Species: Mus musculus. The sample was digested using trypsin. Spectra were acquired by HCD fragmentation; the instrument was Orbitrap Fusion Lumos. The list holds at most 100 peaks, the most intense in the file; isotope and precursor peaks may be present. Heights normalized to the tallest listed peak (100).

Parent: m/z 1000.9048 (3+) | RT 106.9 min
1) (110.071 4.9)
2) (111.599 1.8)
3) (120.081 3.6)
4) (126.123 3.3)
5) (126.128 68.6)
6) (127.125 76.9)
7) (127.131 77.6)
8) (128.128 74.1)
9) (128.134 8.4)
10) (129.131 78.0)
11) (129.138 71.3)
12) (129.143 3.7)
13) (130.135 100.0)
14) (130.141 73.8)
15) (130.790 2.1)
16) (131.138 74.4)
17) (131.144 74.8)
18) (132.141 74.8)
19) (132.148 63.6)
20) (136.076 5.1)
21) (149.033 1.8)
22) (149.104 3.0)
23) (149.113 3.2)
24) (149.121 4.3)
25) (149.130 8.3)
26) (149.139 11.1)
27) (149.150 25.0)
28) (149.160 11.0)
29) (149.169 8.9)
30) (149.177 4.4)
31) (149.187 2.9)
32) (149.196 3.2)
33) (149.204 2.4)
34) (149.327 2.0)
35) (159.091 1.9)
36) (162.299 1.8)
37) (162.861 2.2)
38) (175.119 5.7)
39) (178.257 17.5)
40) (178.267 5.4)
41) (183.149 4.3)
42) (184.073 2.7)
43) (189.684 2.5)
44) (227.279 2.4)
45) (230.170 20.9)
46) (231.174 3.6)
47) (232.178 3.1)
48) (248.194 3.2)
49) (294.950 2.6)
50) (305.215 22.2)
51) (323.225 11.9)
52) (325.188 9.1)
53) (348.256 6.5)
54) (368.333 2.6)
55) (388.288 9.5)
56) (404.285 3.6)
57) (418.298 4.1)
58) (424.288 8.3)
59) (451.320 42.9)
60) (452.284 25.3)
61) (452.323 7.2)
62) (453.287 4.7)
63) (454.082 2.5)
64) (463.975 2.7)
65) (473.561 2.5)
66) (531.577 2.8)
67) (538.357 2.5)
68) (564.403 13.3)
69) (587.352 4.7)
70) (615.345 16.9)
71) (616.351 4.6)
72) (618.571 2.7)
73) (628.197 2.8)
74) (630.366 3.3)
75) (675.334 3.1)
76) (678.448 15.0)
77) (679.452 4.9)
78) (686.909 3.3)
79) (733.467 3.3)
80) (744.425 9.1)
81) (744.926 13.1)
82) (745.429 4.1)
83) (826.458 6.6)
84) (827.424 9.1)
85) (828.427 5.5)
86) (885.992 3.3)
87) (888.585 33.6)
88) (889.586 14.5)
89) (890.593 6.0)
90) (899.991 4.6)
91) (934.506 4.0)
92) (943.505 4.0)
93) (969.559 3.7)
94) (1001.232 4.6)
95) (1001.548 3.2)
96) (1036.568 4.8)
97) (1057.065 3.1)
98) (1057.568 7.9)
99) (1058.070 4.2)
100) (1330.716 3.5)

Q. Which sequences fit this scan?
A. [+304.2071]-FYPDK[+304.2071]IDYFSLDPLNIK[+304.2071]
How sure: very high, 99%

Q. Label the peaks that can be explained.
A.
m/z 120.081: Imm-F
m/z 126.123: reporter
m/z 126.128: reporter
m/z 127.125: reporter
m/z 127.131: reporter
m/z 128.128: reporter
m/z 128.134: reporter
m/z 129.131: reporter
m/z 129.138: reporter
m/z 129.143: reporter
m/z 130.135: reporter
m/z 130.141: reporter
m/z 131.138: reporter
m/z 131.144: reporter
m/z 132.141: reporter
m/z 132.148: reporter
m/z 136.076: Imm-Y
m/z 305.215: tag ion
m/z 325.188: internal PLN
m/z 424.288: a1
m/z 451.320: y1
m/z 452.284: b1
m/z 452.323: y1 M+1
m/z 453.287: b1 M+1
m/z 564.403: y2
m/z 587.352: a2
m/z 615.345: b2
m/z 616.351: b2 M+1
m/z 630.366: b5++
m/z 678.448: y3
m/z 679.452: y3 M+1
m/z 686.909: b6++
m/z 744.425: b7++
m/z 744.926: b7++ M+1
m/z 745.429: b7++ M+2
m/z 827.424: b4
m/z 828.427: b4 M+1
m/z 888.585: y5
m/z 889.586: y5 M+1
m/z 890.593: y5 M+2
m/z 1036.568: internal PDK[+304.2071]IDY
m/z 1057.065: b12++

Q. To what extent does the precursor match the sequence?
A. The m/z calculates to 1000.9016, so the error is +3.2 ppm.